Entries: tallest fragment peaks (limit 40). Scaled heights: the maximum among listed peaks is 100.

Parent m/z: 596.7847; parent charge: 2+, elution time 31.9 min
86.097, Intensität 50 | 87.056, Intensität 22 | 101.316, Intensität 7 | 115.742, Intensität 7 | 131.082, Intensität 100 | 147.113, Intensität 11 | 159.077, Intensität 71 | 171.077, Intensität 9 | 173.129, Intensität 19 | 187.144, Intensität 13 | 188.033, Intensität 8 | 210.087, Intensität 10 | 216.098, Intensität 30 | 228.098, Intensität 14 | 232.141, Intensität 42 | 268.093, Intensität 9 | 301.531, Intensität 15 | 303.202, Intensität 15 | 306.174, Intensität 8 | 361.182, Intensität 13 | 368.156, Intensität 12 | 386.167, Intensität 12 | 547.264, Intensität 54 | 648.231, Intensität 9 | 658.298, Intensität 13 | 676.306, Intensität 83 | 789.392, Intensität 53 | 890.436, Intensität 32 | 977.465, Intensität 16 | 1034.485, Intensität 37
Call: SAGSTIEWEGR
P(correct): 99%
Elemental formula: C50H77N15O19
Theoretical neutral mass: 1191.5520 Da
Explained intensity: 76%
Protein: Aspartate-semialdehyde dehydrogenase (asd, A0ABY6IJY3)
Location: 38-48
Protein's organism: Streptomyces peucetius
Stretches of unproven order: S1-A2, G10-R11
Peak assignments:
mz,ion
86.10,imm(L/I)
131.08,a2
159.08,b2
216.10,b3
232.14,y2
361.18,y3
386.17,b5-H2O
547.26,y4
658.30,y5-H2O
676.31,y5
789.39,y6
890.44,y7
977.47,y8
1034.49,y9

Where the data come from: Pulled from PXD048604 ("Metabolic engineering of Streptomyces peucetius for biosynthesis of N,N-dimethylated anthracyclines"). The sample was sourced from Streptomyces peucetius subsp. caesius. Protein cleavage by trypsin. Acquisition details: instrument Q Exactive HF, fragmentation HCD.